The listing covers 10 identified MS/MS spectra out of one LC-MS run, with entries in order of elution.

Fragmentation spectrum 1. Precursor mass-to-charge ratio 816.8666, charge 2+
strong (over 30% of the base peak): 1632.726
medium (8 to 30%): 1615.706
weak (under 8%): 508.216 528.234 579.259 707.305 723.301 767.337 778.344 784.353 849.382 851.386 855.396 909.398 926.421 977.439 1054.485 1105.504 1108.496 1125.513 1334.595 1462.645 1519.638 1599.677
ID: LGQNDQQAAQASMDR
How sure: firm
Theoretical neutral mass: 1631.7322 Da | Observed mass: 1631.719 Da
Fragment matches: 1632.726 -> parent+, 778.344 -> y7+, 849.382 -> y8+, 1462.645 -> y13+, 579.259 -> y5+, 707.305 -> y6+, 1519.638 -> y14+, 977.439 -> y9+, 926.421 -> b9+, 1105.504 -> y10+, 1054.485 -> b10+, 909.398 -> b9-NH3+, 508.216 -> y4+, 528.234 -> b5+, 855.396 -> b8+, 784.353 -> b7+, 1334.595 -> y12+, 1125.513 -> b11+, 767.337 -> b7-NH3+, 723.301 -> y13-NH3++, 1108.496 -> b11-NH3+

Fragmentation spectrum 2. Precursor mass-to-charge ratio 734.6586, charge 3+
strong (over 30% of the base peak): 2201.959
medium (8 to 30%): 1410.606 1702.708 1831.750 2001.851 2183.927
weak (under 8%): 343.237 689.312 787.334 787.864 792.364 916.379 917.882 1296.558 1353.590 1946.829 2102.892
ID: VTGIEEYGGGQHGGGGGGPSTDGR
How sure: good
Theoretical neutral mass: 2200.9734 Da | Observed mass: 2200.954 Da
Fragment matches: 2201.959 -> parent+, 2001.851 -> y22+, 1831.750 -> y20+, 1410.606 -> y17+, 1702.708 -> y19+, 787.334 -> y18++, 2102.892 -> y23+, 916.379 -> y20++, 1296.558 -> y15+, 689.312 -> y7+, 1353.590 -> y16+, 792.364 -> b7+

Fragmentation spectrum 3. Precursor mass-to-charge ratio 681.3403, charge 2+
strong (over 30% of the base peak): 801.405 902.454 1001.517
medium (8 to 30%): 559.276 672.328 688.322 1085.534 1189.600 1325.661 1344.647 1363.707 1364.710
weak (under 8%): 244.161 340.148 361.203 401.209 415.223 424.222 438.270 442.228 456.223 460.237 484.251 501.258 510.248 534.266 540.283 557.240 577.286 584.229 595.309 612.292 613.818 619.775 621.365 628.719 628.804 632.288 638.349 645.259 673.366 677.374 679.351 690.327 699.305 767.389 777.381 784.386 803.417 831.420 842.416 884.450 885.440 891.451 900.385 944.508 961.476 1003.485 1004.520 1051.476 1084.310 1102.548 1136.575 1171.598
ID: TASTVTLEGTEPR
How sure: firm
Theoretical neutral mass: 1360.6834 Da | Observed mass: 1360.666 Da
Fragment matches: 902.454 -> y8+, 801.405 -> y7+, 1001.517 -> y9+, 688.322 -> y6+, 559.276 -> y5+, 1189.600 -> y11+, 672.328 -> parent-H2O++, 1085.534 -> y10-NH3+, 460.237 -> b5+, 1171.598 -> y11-H2O+, 884.450 -> y8-H2O+, 442.228 -> b5-H2O+, 842.416 -> b9-H2O+, 484.251 -> y4-H2O+, 803.417 -> b8+, 401.209 -> y3+, 501.258 -> y9++, 784.386 -> y7-NH3+, 961.476 -> b10+, 595.309 -> y11++

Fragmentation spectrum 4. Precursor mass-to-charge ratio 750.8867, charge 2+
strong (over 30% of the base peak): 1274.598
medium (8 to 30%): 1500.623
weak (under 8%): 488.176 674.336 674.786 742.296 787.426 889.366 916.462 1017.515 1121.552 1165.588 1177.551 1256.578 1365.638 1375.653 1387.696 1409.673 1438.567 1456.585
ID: IIPC[+57.0215]TELSSNPAAK
How sure: firm
Theoretical neutral mass: 1499.7654 Da | Observed mass: 1499.759 Da
Fragment matches: 1274.598 -> y12+, 1017.515 -> y10+, 1256.578 -> y12-H2O+, 787.426 -> y8+, 674.336 -> y7+, 1177.551 -> y11+, 1387.696 -> y13+, 916.462 -> y9+, 488.176 -> int. PC[+57.0215]TE

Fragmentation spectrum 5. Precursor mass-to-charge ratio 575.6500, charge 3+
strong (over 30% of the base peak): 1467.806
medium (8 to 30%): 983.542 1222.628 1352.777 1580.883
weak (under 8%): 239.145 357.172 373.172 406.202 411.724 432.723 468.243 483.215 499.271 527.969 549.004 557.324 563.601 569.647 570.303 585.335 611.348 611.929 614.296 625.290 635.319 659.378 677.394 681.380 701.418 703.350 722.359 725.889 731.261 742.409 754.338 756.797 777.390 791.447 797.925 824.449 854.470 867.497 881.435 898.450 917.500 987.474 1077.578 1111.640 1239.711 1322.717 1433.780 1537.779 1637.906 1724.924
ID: SGIDIQKPGQNEVLVK
How sure: firm
Theoretical neutral mass: 1723.9468 Da | Observed mass: 1723.928 Da
Fragment matches: 1467.806 -> y13+, 1352.777 -> y12+, 983.542 -> y9+, 1580.883 -> y14+, 1239.711 -> y11+, 725.889 -> y13-NH3++, 569.647 -> parent-H2O+++, 1637.906 -> y15+, 373.172 -> b4+, 468.243 -> b5-H2O+, 1111.640 -> y10+, 701.418 -> y6+, 625.290 -> int. PGQNEV, 357.172 -> int. DIQ, 742.409 -> b7+, 411.724 -> b8-NH3++, 611.348 -> y11-H2O++

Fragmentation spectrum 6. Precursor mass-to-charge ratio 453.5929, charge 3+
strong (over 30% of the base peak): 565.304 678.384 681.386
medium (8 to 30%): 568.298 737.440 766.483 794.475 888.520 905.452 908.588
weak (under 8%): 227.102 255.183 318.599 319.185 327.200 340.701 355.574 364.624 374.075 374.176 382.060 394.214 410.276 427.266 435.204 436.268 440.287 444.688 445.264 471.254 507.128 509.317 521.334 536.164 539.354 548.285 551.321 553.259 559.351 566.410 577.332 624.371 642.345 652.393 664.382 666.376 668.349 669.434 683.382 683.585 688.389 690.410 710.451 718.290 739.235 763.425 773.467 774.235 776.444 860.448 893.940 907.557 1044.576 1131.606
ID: GGLDKPLILYNR
How sure: good
Theoretical neutral mass: 1357.7718 Da | Observed mass: 1357.757 Da
Fragment matches: 565.304 -> y4+, 681.386 -> b7+, 678.384 -> y5+, 794.475 -> b8+, 888.520 -> y7+, 568.298 -> b6+, 471.254 -> b5+, 548.285 -> y4-NH3+, 776.444 -> b8-H2O+, 907.557 -> b9+, 435.204 -> y3-NH3+

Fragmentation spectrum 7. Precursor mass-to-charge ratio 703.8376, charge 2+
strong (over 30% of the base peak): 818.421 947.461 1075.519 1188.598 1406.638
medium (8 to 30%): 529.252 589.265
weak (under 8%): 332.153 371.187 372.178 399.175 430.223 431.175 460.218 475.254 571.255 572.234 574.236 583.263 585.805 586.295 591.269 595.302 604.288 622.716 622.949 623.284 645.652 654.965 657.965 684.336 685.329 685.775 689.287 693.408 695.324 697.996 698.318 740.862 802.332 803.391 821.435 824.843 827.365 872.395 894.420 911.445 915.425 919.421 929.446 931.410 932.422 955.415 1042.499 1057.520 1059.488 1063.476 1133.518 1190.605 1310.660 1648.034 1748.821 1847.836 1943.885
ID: SMIQEITEEAAGK
How sure: firm
Theoretical neutral mass: 1405.6759 Da | Observed mass: 1405.661 Da
Fragment matches: 1075.519 -> y10+, 947.461 -> y9+, 1188.598 -> y11+, 818.421 -> y8+, 589.265 -> b5+, 529.252 -> y10-H2O++, 460.218 -> b4+, 572.234 -> b5-NH3+, 604.288 -> y6+, 695.324 -> parent-NH3++, 475.254 -> y5+, 932.422 -> b8+, 371.187 -> int. IQE, 586.295 -> y11-NH3++, 803.391 -> b7+, 929.446 -> y9-H2O+, 1057.520 -> y10-H2O+, 684.336 -> b6-H2O+, 431.175 -> int. TEEA, 571.255 -> b5-H2O+, 585.805 -> y11-H2O++

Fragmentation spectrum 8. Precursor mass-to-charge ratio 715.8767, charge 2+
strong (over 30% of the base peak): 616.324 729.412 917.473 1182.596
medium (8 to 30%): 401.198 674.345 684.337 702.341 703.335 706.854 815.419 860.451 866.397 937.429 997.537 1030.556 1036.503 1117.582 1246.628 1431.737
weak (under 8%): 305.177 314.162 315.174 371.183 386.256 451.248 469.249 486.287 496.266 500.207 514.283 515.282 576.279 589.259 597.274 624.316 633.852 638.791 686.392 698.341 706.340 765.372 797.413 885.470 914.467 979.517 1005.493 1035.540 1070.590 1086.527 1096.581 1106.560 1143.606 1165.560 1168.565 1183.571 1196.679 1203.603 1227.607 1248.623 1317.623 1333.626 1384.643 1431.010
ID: IAESLGMIPVDASK
How sure: firm
Theoretical neutral mass: 1429.7487 Da | Observed mass: 1429.739 Da
Fragment matches: 917.473 -> y9+, 616.324 -> y6+, 729.412 -> y7+, 860.451 -> y8+, 1117.582 -> y11+, 1030.556 -> y10+, 1246.628 -> y12+, 702.341 -> b7+, 815.419 -> b8+, 684.337 -> b7-H2O+, 401.198 -> b4+, 674.345 -> a7+, 486.287 -> a5+, 514.283 -> b5+, 797.413 -> b8-H2O+, 496.266 -> b5-H2O+, 305.177 -> y3+

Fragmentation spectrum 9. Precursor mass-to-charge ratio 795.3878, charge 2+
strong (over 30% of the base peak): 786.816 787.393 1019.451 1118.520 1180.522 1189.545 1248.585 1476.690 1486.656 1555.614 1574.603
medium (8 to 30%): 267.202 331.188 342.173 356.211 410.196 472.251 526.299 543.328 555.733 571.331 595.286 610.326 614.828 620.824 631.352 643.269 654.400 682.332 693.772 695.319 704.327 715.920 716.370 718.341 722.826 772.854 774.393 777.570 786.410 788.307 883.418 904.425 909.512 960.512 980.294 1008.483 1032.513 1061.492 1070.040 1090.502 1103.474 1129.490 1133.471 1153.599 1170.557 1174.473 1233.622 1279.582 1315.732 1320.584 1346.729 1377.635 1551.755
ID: LVGMAVDEDGDILDK
How sure: firm
Theoretical neutral mass: 1588.7654 Da | Observed mass: 1588.761 Da
Fragment matches: 1019.451 -> y9+, 1118.520 -> y10+, 1189.545 -> y11+, 1476.690 -> y14+, 1320.584 -> y12+, 1377.635 -> y13+, 472.251 -> b5+, 571.331 -> b6+, 904.425 -> y8+, 543.328 -> a6+, 595.286 -> y11++

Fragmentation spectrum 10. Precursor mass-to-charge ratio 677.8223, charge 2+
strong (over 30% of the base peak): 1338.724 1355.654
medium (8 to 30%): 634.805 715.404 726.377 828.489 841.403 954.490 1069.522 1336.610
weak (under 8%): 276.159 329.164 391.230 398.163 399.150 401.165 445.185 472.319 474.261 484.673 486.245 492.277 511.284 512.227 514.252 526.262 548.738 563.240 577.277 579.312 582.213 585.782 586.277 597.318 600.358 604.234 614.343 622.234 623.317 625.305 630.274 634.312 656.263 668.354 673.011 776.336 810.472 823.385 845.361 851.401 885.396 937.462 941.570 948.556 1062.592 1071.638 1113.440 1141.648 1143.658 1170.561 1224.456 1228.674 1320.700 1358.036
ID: SPTDIDFSTPFK
How sure: firm
Theoretical neutral mass: 1353.6452 Da | Observed mass: 1353.630 Da
Fragment matches: 841.403 -> y7+, 1069.522 -> y9+, 726.377 -> y6+, 954.490 -> y8+, 1170.561 -> y10+, 634.312 -> y11++, 514.252 -> b5+, 625.305 -> y11-H2O++, 492.277 -> y4+, 391.230 -> y3+, 401.165 -> b4+, 474.261 -> y4-H2O+, 577.277 -> y10-NH3++, 526.262 -> y9-H2O++, 937.462 -> y8-NH3+, 845.361 -> b8-H2O+, 579.312 -> y5+, 776.336 -> b7+, 585.782 -> y10++, 823.385 -> y7-H2O+

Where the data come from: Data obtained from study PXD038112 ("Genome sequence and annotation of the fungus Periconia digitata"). The sample under study is from Periconia digitata. The sample: strain: Y3 (CNCM I-4278); material: mycelium. The protease used was trypsin. Recorded on timsTOF Pro.